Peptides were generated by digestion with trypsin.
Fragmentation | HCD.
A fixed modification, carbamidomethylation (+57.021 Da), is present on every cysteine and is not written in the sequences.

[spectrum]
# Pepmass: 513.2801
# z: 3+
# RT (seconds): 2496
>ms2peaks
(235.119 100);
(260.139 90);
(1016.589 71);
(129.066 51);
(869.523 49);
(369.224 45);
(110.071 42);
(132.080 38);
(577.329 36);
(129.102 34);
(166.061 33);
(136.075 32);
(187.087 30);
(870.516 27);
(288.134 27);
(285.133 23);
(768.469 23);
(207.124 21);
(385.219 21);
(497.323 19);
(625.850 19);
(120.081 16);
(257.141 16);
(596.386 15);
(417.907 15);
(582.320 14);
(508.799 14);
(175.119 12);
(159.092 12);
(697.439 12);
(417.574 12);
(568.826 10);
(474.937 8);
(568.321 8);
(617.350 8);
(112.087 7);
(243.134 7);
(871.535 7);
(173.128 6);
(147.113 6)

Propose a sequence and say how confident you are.
TWPHFTATVKPRP
Assignment confidence: confident, 99%

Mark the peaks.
{"235.119": "internal-PH", "260.139": "a2", "1016.589": "y9", "869.523": "y8", "369.224": "y3", "110.071": "Imm-H", "577.329": "y10++", "288.134": "b2", "285.133": "internal-HF", "768.469": "y7", "207.124": "internal-PH-CO", "385.219": "y10+++", "497.323": "y4", "625.850": "y11++", "120.081": "Imm-F", "257.141": "internal-HF-CO", "596.386": "y5", "417.907": "y11+++ isotope", "508.799": "y9++", "159.092": "Imm-W", "697.439": "y6", "417.574": "y11+++", "568.826": "y10-H2O++ isotope", "568.321": "y10-H2O++", "617.350": "y11-NH3++", "112.087": "Imm-R-NH3"}